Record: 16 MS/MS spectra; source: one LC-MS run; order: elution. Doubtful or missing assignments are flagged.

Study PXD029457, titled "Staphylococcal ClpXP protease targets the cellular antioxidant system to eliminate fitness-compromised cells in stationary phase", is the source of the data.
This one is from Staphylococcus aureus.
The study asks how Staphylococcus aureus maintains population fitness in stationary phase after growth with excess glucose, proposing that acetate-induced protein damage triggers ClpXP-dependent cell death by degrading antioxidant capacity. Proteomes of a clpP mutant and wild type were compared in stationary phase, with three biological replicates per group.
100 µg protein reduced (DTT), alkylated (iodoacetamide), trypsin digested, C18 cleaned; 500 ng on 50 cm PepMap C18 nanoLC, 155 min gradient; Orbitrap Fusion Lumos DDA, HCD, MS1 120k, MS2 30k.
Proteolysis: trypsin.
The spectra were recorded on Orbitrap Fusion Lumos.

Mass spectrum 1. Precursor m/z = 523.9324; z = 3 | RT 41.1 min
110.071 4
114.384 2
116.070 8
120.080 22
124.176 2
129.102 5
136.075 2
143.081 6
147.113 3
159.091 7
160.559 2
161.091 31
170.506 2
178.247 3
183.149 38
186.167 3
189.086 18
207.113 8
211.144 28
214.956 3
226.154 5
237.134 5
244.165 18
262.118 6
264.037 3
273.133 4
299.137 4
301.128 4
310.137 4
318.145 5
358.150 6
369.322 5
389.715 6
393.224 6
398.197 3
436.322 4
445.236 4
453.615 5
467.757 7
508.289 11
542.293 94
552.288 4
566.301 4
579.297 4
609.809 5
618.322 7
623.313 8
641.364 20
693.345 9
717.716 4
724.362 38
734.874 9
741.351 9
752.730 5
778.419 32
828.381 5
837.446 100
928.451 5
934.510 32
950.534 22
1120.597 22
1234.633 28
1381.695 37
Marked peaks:
immonium H 110.071
immonium F 120.080
y1-H2O 129.102
y1 147.113
immonium W 159.091
a2 161.091
b2 189.086
y2-H2O 226.154
internal-VH 237.134
y2 244.165
internal-FN 262.118
internal-NW-CO 273.133
internal-PSN 299.137
internal-NW 301.128
b3-H2O 318.145
internal-NWG 358.150
y7++ 389.715
internal-GVHV 393.224
y4 445.236
y9++ 467.757
y5 542.293
y10-NH3++ 552.288
y6 641.364
y13++ 734.874
y7 778.419
y9 934.510
y10 1120.597
y11 1234.633
y12 1381.695
Proposed peptide: TSFNWGVHVPSNPK, near certain

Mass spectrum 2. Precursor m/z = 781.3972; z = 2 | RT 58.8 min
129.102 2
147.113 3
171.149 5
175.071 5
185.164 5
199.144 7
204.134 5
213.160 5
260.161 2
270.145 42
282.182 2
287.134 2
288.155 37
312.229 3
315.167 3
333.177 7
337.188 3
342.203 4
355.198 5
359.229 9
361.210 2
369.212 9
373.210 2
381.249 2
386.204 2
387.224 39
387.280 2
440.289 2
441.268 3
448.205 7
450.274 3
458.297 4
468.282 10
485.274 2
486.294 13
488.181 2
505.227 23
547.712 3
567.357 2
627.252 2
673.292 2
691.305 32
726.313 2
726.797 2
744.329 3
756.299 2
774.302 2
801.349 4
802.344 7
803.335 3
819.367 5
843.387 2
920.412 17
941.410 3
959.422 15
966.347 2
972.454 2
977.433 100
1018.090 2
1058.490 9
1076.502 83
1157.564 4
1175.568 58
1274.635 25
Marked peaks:
y1-H2O 129.102
y1 147.113
internal-VV-CO 171.149
b2 175.071
internal-IV-CO 185.164
internal-VV 199.144
y2 204.134
internal-IV 213.160
a3 260.161
b3-H2O 270.145
internal-GTQ 287.134
b3 288.155
internal-IVV 312.229
y3-H2O 315.167
y3 333.177
a4 359.229
b4-H2O 369.212
internal-VGTQ 386.204
b4 387.224
y4 448.205
a5 458.297
b5-H2O 468.282
b5 486.294
internal-WGDE 488.181
y5 505.227
b6-H2O 567.357
y6-H2O 673.292
y6 691.305
y7-H2O 801.349
y7-NH3 802.344
y7 819.367
y8 920.412
y9-H2O 959.422
y9 977.433
y10-H2O 1058.490
y10 1076.502
y11-H2O 1157.564
y11 1175.568
y12 1274.635
Proposed peptide: SSIVVVGTQWGDEGK, near certain

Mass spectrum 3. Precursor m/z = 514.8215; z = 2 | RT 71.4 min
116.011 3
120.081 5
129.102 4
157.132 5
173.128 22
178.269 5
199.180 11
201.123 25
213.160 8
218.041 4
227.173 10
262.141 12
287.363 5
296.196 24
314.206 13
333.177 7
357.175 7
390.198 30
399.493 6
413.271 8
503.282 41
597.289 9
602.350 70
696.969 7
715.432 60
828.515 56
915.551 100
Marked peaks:
y1-H2O 129.102
a2 173.128
internal-IL-CO 199.180
b2 201.123
internal-LV 213.160
internal-IL 227.173
y2 262.141
b3-H2O 296.196
b3 314.206
y3 333.177
internal-LGAD 357.175
y4 390.198
y5 503.282
y6 602.350
y7 715.432
y8 828.515
y9 915.551
Proposed peptide: ISILVLGADK, near certain

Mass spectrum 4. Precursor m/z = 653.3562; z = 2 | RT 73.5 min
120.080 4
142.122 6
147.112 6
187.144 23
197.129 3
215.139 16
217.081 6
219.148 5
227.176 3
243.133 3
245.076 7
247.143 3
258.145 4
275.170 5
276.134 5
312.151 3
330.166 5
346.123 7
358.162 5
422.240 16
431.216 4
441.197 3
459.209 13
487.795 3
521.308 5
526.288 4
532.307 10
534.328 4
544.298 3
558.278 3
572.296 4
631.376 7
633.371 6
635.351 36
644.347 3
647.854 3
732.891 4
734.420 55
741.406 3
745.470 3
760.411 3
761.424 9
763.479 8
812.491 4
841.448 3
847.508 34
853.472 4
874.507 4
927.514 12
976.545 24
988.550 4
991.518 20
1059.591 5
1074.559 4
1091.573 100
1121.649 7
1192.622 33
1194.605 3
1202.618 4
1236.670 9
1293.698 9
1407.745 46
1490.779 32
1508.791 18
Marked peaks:
immonium F 120.080
y1 147.112
a2 187.144
b2-H2O 197.129
b2 215.139
internal-TD 217.081
internal-VF-CO 219.148
internal-EL 243.133
internal-DE 245.076
internal-VF 247.143
y2-NH3 258.145
y2 275.170
internal-FQ 276.134
b3-H2O 312.151
b3 330.166
internal-TDE 346.123
internal-DEL 358.162
y3 422.240
a4 431.216
b4-H2O 441.197
b4 459.209
y4 521.308
a5 544.298
b5 572.296
y5 635.351
precursor-H2O++ 644.347
y6 734.420
y7 847.508
y8 976.545
y9 1091.573
y10 1192.622
Proposed peptide: LTDELVNVFQK, near certain

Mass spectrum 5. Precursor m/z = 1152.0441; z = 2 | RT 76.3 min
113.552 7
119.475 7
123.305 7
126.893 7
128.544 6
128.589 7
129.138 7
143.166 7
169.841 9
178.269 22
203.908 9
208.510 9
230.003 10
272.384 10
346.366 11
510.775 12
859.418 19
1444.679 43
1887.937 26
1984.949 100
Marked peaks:
b8 859.418
b13 1444.679
Proposed peptide: SETPPFSINEENVNVDENIR, toss-up

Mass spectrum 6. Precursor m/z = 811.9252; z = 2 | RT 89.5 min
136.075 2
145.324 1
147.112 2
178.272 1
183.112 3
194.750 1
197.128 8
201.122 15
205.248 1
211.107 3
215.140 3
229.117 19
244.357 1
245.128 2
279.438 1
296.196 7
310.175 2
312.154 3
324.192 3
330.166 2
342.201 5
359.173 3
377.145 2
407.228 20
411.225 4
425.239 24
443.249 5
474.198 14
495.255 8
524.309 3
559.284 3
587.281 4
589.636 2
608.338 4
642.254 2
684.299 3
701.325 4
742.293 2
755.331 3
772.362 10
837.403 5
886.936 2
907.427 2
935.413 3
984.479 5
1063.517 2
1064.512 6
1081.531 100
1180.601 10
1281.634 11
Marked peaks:
immonium Y 136.075
y1 147.112
internal-VP 197.128
a2 201.122
b2-H2O 211.107
internal-IT 215.140
b2 229.117
internal-PF 245.128
y2 310.175
b3-H2O 324.192
b3 342.201
internal-PFN 359.173
internal-FND 377.145
b4-H2O 425.239
b4 443.249
internal-PFND 474.198
y4 495.255
b5-H2O 524.309
internal-PFNDI 587.281
y5 608.338
internal-PFNDIN 701.325
y7 837.403
y8 984.479
y9-H2O 1063.517
y9-NH3 1064.512
y9 1081.531
y10 1180.601
y11 1281.634
Proposed peptide: EVITVPFNDINAYK, near certain

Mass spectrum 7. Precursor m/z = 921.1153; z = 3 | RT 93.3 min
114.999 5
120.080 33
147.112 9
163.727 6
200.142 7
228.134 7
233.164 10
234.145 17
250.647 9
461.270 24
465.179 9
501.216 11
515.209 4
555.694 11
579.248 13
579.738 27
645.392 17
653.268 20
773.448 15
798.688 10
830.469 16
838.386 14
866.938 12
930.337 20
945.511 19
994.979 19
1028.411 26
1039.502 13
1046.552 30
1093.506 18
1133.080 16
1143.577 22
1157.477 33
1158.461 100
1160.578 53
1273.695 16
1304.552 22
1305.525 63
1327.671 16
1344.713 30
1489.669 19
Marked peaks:
immonium F 120.080
y1 147.112
internal-IN 228.134
y2 234.145
y4 461.270
b8++ 465.179
b10++ 579.248
y6 645.392
y7 773.448
y8 830.469
y9 945.511
b9 1028.411
y10 1046.552
y21++ 1133.080
y11-NH3 1143.577
b10 1157.477
y11 1160.578
y12 1273.695
b11 1304.552
y13-NH3 1327.671
y13 1344.713
Proposed peptide: MIDHGM[+15.9949]NNVEFIAINTDGQALNLSK, likely / M[+15.9949]IDHGMNNVEFIAINTDGQALNLSK, long shot
The peaks do not settle the modification site.

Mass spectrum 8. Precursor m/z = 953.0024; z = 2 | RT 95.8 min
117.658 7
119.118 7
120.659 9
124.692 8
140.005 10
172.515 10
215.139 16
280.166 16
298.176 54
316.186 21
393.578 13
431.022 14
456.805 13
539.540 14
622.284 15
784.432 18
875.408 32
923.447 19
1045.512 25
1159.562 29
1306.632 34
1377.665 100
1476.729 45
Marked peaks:
b2 215.139
b3-H2O 298.176
b3 316.186
y9 1045.512
y10 1159.562
y11 1306.632
y12 1377.665
y13 1476.729
Proposed peptide: ITTIVAFNEDQDLNALK, very likely

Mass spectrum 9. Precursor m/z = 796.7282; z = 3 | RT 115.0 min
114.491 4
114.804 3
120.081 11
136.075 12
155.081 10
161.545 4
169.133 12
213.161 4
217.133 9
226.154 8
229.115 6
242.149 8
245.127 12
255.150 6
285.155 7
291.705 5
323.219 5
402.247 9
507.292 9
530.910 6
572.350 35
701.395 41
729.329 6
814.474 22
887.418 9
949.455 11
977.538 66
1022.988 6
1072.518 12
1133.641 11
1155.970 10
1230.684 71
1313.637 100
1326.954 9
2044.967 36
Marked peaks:
immonium F 120.081
immonium Y 136.075
a2 217.133
b2 245.127
internal-GVQ 285.155
y7 887.418
y16++ 949.455
y17++ 1022.988
y18++ 1072.518
y11 1313.637
y17 2044.967
Proposed peptide: FPVFGVQYHPESILSEYGYR, very likely
Likely interfering peptide: LQVNNC[+57.0215]VTVEPGVYIEGLGGIR, 3+, precursor 796.42. Ions: b2 242.149, y4 402.247, y6 572.350, y7 701.395, b6 729.329, y8 814.474, y9 977.538, y12 1230.684

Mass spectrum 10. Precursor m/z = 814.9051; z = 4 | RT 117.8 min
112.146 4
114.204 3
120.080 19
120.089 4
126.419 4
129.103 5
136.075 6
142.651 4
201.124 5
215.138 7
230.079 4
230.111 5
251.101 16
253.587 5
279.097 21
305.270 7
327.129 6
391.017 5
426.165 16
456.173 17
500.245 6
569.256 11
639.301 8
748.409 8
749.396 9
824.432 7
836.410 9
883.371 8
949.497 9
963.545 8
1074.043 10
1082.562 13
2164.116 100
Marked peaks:
immonium F 120.080
y1-H2O 129.103
immonium Y 136.075
internal-TV 201.124
internal-DN 230.079
a2 251.101
b2 279.097
internal-PDN 327.129
b3 426.165
internal-PDNE 456.173
y4 500.245
internal-PDNEL 569.256
y20-NH3++ 1074.043
y20++ 1082.562
y20 2164.116
Proposed peptide: DYFVPDNELPPLVHSGFNPSFIATVSHEK, toss-up

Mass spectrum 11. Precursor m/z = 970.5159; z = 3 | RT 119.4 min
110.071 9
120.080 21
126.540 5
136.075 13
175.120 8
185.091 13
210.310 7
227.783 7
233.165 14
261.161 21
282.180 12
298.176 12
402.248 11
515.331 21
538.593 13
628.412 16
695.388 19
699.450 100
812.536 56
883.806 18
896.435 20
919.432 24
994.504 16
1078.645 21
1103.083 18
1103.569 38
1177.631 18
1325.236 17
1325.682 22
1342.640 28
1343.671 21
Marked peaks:
immonium H 110.071
immonium F 120.080
immonium Y 136.075
y1 175.120
internal-PS 185.091
a2 233.165
b2 261.161
internal-PSI 298.176
y4 402.248
y5 515.331
y6 628.412
internal-PSIFHL 695.388
y7 699.450
y8 812.536
y23+++ 883.806
y10 1078.645
y19++ 1103.083
Proposed peptide: LFPSIFHLYQQDNLDEHIAIIGIGR, very likely

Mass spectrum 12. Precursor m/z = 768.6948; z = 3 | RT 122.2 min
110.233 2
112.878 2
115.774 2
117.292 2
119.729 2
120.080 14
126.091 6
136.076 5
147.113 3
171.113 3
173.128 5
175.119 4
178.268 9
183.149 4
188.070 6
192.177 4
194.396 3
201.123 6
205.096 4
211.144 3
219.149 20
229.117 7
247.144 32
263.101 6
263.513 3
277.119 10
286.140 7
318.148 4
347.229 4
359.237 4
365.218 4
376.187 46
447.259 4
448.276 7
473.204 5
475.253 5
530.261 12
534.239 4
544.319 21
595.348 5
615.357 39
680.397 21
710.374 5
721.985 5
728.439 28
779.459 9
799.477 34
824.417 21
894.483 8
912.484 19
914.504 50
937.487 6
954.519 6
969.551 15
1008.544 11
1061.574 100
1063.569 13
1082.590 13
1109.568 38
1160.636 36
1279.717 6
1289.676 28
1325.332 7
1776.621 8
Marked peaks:
immonium F 120.080
y1 147.113
y4 448.276
y5 595.348
y6 710.374
y7 824.417
y8 937.487
y10 1109.568
Proposed peptide: GSFDQFDVAVEGDINDFSTLK, very likely

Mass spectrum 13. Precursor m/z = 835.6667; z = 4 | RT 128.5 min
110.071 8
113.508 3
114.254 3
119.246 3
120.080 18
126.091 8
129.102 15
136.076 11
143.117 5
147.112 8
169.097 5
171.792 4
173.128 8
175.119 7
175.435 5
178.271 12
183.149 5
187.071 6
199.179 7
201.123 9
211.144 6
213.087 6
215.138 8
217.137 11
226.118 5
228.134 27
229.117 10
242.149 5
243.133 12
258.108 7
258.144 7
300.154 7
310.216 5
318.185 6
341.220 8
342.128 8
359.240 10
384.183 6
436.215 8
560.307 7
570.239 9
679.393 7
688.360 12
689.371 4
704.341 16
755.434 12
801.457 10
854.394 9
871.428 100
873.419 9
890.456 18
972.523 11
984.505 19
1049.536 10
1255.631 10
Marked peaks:
immonium Y 136.076
y1 175.119
b2 228.134
internal-DAI 300.154
b3 341.220
internal-PDE 342.128
y3 359.240
y8++ 436.215
internal-PDEID 570.239
y8-NH3 854.394
y8 871.428
y9 984.505
Proposed peptide: LNIPIVGIVDTNC[+57.0215]DPDEIDYVIPANDDAIR, toss-up

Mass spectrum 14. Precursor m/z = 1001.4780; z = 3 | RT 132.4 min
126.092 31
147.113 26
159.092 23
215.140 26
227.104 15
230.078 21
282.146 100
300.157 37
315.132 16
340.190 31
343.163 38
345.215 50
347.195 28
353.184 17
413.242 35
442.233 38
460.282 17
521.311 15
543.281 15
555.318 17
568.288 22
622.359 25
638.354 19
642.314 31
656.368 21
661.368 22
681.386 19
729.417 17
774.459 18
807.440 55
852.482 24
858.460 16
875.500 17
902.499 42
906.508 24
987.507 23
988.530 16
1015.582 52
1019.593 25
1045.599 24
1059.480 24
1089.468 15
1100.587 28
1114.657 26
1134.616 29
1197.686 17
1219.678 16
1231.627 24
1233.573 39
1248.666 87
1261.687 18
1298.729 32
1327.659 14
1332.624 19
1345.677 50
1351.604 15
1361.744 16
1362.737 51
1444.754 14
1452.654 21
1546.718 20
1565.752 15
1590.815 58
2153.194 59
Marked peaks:
y1 147.113
immonium W 159.092
b3 315.132
y3 345.215
y4-H2O 442.233
y7 729.417
y8 858.460
y9 987.507
y10 1100.587
y11 1231.627
y12-H2O 1327.659
y12 1345.677
y13 1444.754
Proposed peptide: NAEPGVGFNAATNEWVNMLEEGIVDPTK, very likely

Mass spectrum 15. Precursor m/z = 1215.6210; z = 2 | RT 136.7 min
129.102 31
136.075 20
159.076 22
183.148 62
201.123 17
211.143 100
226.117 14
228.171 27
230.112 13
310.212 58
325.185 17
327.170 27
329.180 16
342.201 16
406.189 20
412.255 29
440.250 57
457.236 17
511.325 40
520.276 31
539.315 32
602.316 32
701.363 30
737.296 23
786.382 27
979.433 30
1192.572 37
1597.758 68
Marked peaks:
immonium Y 136.075
b2 159.076
internal-GAP 226.117
b3 230.112
internal-PLV 310.212
b4 327.170
internal-LEV 342.201
a5 412.255
b5 440.250
a6 511.325
internal-IDKY 520.276
b6 539.315
internal-PLVYE 602.316
y5 701.363
Proposed peptide: TGAPLVYELTDDLEVIDKYYL, very likely

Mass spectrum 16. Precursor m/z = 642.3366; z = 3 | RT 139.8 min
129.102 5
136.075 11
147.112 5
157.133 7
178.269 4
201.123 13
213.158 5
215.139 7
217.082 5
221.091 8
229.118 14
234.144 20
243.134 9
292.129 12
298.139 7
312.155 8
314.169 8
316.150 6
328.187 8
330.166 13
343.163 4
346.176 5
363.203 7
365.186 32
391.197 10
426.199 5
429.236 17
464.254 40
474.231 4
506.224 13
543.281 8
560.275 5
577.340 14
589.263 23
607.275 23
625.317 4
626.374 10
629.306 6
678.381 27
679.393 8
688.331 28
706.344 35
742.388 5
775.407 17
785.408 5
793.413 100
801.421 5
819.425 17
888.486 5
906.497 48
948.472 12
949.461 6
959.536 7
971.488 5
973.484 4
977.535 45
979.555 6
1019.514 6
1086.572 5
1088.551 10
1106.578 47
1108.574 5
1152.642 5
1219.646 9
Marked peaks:
y1-H2O 129.102
immonium Y 136.075
y1 147.112
internal-TV 201.123
internal-VI 213.158
internal-TI 215.139
internal-DT 217.082
b2 221.091
internal-ID 229.118
y2 234.144
internal-IE 243.134
b3 292.129
internal-VDT-H2O 298.139
internal-IDT-H2O 312.155
internal-IEA 314.169
internal-VDT 316.150
internal-IDT 330.166
internal-GAVD 343.163
a4 363.203
y3 365.186
b4 391.197
internal-DTVI 429.236
y4 464.254
b5 506.224
y5 577.340
b6-H2O 589.263
b6 607.275
y6 678.381
b7-H2O 688.331
b7 706.344
y7-H2O 775.407
y7 793.413
b8-H2O 801.421
b8 819.425
y8-H2O 888.486
y8 906.497
b9 948.472
y9 977.535
b10 1019.514
y10 1106.578
Proposed peptide: YGAVDTVIEAIDTIVMSK, near certain